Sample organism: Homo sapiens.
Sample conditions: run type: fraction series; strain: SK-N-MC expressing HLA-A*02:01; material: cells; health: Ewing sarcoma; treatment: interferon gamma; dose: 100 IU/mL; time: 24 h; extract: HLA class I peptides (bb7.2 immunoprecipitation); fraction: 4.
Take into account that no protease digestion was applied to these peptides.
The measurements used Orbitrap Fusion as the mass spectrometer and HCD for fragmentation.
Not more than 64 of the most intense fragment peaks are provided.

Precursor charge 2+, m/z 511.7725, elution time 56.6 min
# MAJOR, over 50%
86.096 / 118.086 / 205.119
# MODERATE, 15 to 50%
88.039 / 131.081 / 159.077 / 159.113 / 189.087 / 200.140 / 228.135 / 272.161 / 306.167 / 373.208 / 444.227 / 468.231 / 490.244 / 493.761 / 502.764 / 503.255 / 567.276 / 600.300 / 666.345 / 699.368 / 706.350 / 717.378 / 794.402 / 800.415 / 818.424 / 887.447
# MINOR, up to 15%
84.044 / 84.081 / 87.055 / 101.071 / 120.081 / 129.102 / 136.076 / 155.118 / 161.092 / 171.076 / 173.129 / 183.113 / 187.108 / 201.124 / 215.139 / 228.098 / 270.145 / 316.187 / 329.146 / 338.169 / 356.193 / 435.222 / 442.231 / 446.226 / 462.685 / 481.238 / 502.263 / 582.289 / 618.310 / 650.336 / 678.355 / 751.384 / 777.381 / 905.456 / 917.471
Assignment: SALTSSAVTSV - 0.99
PTMs: none
Molecular formula: C42H75N11O18
Bonds covered: 7 of 10
Taxon: Homo sapiens
Order taken from the database: S1-A2, S5-A7
Peak assignments:
ion	m/z
immonium L/I	86.096
y2	205.119
y1	118.086
y3	306.167
b2	159.077
int(TS)	189.087
a2	131.081
b3	272.161
b8	717.378
p-H2O^2+	502.764
b9	818.424
p-NH3^2+	503.255
b10-H2O	887.447
b9-H2O	800.415
b8-H2O	699.368
b4	373.208
b7-H2O	600.300
int(VT-H2O)	183.113
b7	618.310
y8	751.384
int(TS-CO)	161.092
y2-H2O	187.108
y7	650.336
b10	905.456
int(TS-H2O)	171.076
int(LT)	215.139
int(VT)	201.124
int(VT-CO)	173.129
b5-H2O	442.231